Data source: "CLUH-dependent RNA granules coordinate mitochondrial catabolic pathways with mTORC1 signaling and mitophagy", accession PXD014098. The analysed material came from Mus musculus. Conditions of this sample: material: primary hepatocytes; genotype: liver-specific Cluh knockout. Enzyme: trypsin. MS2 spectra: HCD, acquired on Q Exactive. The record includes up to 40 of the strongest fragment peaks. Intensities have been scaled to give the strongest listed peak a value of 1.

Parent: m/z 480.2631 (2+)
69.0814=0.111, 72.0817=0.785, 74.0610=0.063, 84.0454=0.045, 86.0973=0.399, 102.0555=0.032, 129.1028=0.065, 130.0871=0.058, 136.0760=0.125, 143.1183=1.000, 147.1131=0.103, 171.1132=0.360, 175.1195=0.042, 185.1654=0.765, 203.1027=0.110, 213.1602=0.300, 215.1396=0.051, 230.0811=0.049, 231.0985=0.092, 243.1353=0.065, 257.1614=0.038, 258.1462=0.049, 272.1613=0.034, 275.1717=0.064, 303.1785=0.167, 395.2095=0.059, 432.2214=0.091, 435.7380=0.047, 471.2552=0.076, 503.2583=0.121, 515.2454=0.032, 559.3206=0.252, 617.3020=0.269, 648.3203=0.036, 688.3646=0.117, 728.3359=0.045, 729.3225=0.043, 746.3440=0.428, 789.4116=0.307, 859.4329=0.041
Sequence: AVTEGNLQK (very high, 99%)
Formula: C40H70N12O15; Calculated monoisotopic mass: 958.5084 Da; Mass error: +3.4 ppm; Cleavages seen: 5 of 8; Source protein: Immunity-related GTPase family M protein 3 (Igtp, Q9DCE9); Taxon: Mus musculus; Residues whose order the peaks leave open: A1-V2, G5-L7
Ions assigned:
  72.0817 immonium V
  74.0610 immonium T
  84.0454 immonium E-H2O
  86.0973 immonium L/I
  102.0555 immonium E
  129.1028 y1-H2O
  130.0871 y1-NH3
  143.1183 a2
  147.1131 y1
  171.1132 b2
  203.1027 internal TE-CO
  231.0985 internal TE
  257.1614 y2-H2O
  258.1462 y2-NH3
  272.1613 b3
  275.1717 y2
  395.2095 y7 2+
  435.7380 y8-H2O 2+
  471.2552 precursor-H2O 2+
  559.3206 y5
  688.3646 y6
  789.4116 y7